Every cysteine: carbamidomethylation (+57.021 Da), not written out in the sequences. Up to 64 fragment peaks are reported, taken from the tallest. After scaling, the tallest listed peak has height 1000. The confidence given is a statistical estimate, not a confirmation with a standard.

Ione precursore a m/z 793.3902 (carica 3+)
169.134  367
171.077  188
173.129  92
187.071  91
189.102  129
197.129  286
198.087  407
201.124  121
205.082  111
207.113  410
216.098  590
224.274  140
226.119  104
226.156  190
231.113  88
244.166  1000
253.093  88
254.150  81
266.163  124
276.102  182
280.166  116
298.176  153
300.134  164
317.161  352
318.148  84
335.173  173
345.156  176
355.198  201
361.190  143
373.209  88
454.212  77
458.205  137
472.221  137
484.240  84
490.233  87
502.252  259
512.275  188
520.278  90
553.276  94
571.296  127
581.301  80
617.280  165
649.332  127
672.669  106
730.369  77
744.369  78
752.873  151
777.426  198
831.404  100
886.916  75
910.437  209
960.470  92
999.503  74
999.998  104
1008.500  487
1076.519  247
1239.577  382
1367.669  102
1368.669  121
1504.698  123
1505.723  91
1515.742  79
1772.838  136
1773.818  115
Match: GASFPVTVDHKYGSTTIDEEPK (99%)
PTMs: none | Molecular formula: C105H160N26O37 | Error: +2.1 ppm | Share of listed intensity explained: 63% | Bonds covered: 13 of 21 | Precursor neutral mass: 2377.149 Da | Order taken from the database: G1-S3, P5-V6, T7-D9, G13-T15, P21-K22
Fragment assignments: 244.166 y2 +PK | 373.209 y3 +E | 502.252 y4 +E | 617.280 y5 +D | 730.369 y6 +I | 831.404 y7 +T | 1076.519 y10 +GST | 1239.577 y11 +Y | 1367.669 y12 +K | 752.873 y13²⁺ +H | 910.437 y16²⁺ +TVD | 1008.500 y18²⁺ +PV | 216.098 b3 +GAS | 226.156 y2-H2O | 355.198 y3-H2O | 484.240 y4-H2O | 300.134 y5-H2O²⁺ | 999.503 y18-H2O²⁺ | 999.998 y18-NH3²⁺ | 198.087 b3-H2O | 345.156 b4-H2O | 169.134 internal-PV-CO | 173.129 internal-VT-CO | 197.129 internal-PV | 201.124 internal-VT | 253.093 internal-DH | 266.163 internal-HK | 280.166 internal-PVT-H2O | 298.176 internal-PVT | 512.275 internal-PVTVD | 649.332 internal-PVTVDH | 1368.669 y12 M+1

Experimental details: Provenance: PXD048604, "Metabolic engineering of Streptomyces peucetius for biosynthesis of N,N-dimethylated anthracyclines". The sample originates from Streptomyces peucetius subsp. caesius. Enzyme used for proteolysis: trypsin. Acquisition details: instrument Q Exactive HF, fragmentation HCD.